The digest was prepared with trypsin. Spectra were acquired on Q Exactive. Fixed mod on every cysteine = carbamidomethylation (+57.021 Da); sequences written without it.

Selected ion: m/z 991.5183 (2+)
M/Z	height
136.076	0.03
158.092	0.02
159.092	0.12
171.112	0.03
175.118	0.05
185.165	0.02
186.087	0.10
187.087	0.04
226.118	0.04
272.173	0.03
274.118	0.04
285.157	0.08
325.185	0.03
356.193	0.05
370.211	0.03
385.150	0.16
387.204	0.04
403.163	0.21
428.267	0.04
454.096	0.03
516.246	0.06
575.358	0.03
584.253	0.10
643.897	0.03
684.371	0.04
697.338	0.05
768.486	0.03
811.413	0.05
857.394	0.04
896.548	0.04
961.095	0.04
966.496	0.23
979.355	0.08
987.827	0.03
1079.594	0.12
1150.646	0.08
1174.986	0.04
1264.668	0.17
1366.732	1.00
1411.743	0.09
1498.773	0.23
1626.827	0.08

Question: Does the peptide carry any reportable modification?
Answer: No.

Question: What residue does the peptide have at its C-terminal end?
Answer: That is arginine (R).

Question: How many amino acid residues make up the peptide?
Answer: Peptide length = 18 residues.

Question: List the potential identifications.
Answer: VANAQSFNAIGVLIYMDR, probability 90%

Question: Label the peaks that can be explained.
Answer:
  175.118 y1
  584.253 y4
  697.338 y5
  966.496 y8
  1079.594 y9
  1150.646 y10
  1264.668 y11
  1411.743 y12
  1498.773 y13
  1626.827 y14
  171.112 b2
  285.157 b3
  356.193 b4
  158.092 y1-NH3
  136.076 imm Y